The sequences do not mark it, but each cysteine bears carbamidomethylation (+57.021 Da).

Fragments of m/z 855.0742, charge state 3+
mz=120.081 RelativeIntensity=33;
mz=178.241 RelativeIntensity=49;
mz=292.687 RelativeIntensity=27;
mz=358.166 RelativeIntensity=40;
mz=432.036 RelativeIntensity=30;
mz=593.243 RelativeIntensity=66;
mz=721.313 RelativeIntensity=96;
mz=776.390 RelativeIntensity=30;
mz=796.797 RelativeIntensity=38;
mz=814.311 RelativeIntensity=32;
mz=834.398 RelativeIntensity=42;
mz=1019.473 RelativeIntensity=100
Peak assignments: y5 at 593.243, y6 at 721.313, y7 at 834.398, y9 at 1019.473, b3 at 358.166, Imm-F at 120.081
Plausible peptides:
1) IEDLGDLVEDANFLNALQSGCNR: uncertain
Observed mass: 2562.201 Da

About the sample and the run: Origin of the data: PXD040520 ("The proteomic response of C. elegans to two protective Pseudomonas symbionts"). The sample was sourced from Caenorhabditis elegans. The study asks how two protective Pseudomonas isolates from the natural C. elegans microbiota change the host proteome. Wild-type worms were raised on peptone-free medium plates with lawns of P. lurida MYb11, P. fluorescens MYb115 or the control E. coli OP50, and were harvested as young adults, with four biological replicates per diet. Recorded for this sample: material: whole body; genotype: wild type; treatment: Escherichia coli OP50 (control); time: 12 h post L4 (young adult); medium: peptone-free medium plates. Proteins were proteolysed with trypsin. The measurements used Orbitrap Fusion Lumos as the mass spectrometer and HCD for fragmentation.